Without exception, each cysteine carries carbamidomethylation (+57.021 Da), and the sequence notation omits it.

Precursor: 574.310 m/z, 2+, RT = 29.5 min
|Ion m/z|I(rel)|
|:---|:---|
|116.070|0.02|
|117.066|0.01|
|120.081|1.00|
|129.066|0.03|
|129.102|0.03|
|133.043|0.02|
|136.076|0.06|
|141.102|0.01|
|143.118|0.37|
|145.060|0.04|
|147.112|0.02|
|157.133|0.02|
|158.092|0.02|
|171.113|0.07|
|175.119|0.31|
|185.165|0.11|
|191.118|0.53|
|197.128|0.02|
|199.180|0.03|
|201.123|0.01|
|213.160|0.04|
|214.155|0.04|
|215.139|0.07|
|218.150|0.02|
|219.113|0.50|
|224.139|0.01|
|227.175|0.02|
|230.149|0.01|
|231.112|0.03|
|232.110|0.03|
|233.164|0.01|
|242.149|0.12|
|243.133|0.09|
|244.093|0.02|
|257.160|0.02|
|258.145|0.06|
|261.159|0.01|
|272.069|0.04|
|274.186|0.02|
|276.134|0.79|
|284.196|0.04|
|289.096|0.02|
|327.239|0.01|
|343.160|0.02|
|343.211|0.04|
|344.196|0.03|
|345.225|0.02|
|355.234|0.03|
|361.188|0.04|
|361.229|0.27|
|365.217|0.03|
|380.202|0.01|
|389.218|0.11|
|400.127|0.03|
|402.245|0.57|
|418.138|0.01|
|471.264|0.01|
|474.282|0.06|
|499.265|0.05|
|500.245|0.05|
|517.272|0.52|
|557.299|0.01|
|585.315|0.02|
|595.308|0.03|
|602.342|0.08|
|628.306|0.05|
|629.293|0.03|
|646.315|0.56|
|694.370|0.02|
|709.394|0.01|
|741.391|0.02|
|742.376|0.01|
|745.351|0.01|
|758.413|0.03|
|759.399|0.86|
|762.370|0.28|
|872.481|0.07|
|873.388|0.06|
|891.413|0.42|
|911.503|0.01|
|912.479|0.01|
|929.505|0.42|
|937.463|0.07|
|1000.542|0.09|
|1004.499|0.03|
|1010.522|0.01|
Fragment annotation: 120.081 -> imm F, 129.066 -> int AG, 143.118 -> int GI-CO, 158.092 -> y_1-NH3, 171.113 -> int GI, 175.119 -> y_1, 191.118 -> a_2, 199.180 -> int IL-CO, 215.139 -> int LE-CO, 219.113 -> b_2, 227.175 -> int IL, 242.149 -> int AGI, 243.133 -> int LE, 244.093 -> int N(+0.98)GA, 257.160 -> y_2-NH3, 274.186 -> y_2, 276.134 -> b_3, 284.196 -> int GIL, 343.160 -> int N(+0.98)GAV, 345.225 -> y_3, 355.234 -> int AGIL, 380.202 -> y_7^2+, 389.218 -> b_4, 402.245 -> y_4, 500.245 -> y_5-NH3, 517.272 -> y_5, 628.306 -> y_6-H2O, 629.293 -> y_6-NH3, 646.315 -> y_6, 741.391 -> y_7-H2O, 742.376 -> y_7-NH3, 759.399 -> y_7, 872.481 -> y_8, 912.479 -> y_9-NH3, 929.505 -> y_9, 1000.542 -> y_10
Ranked matches: {"FAGILEN(+0.98)GAVR": 0.99}
Modifications: deamidation on N7
Calculated monoisotopic mass: 1146.6033 Da
From protein: Beta-2-glycoprotein 1 (APOH, P02749)
Species: Homo sapiens
Measured neutral mass: 1146.605 Da

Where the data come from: This one is from Homo sapiens. The sample: material: urine; clinical group: healthy; extract: protein fraction (ultrafiltration retentate, digested); fraction: fraction 3-5; method: LC-MS/MS, Q Exactive. The fragments were produced by HCD.